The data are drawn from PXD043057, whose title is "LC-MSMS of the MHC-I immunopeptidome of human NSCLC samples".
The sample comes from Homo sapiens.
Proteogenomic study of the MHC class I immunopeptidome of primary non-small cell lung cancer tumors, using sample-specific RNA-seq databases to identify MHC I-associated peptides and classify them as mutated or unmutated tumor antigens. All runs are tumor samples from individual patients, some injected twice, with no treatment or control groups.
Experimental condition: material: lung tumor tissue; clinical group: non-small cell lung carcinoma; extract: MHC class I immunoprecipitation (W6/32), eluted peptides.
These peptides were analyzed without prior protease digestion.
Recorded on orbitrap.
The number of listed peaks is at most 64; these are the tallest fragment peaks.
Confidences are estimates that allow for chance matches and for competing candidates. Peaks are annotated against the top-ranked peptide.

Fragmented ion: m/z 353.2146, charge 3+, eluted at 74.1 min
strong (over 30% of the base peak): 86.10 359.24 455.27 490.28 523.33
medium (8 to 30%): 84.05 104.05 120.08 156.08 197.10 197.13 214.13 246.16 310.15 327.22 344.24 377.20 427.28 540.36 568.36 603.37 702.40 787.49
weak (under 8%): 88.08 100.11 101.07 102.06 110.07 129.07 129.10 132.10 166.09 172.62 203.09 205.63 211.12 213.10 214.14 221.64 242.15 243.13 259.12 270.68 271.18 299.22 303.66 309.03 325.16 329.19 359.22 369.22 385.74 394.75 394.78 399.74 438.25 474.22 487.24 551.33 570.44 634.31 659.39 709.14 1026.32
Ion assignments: y1 132.10, y3 359.24, y4 490.28, y5 603.37, b2 214.13, b3 327.22, b4 455.27, b5 568.36, y2-NH3 271.18, b2-NH3 197.10, b4-NH3 438.25, b5-NH3 551.33, a3 299.22, a4 427.28, a5 540.36, int MA 203.09, int LQ 242.15, imm Q-NH3 84.05, imm L/I 86.10, imm Q 101.07, imm M 104.05
Hits:
1. GRLQLMARL (99%)
Formula: C45H84N16O11S; Error: -0.6 ppm; Matched intensity: 64%; Cleavages seen: 6 of 8; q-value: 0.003; From protein: RNA-binding protein 39 (RBM39, Q14498); Protein positions: 355-363; Protein's organism: Homo sapiens